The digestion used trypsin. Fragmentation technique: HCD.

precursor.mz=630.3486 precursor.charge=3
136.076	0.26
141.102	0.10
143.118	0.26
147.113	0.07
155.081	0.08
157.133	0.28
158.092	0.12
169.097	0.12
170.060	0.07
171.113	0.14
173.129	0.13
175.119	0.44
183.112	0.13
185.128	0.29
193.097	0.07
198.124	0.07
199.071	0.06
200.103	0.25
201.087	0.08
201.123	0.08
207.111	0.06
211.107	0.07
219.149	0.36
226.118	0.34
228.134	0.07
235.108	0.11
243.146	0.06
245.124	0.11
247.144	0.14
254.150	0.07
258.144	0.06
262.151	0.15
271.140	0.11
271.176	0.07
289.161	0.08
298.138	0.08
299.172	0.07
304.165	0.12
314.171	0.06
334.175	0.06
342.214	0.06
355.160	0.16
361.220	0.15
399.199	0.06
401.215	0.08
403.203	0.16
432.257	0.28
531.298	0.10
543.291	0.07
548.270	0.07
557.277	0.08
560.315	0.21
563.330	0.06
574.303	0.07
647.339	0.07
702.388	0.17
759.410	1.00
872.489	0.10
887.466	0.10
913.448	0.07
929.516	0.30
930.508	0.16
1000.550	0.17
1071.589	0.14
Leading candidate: no confident match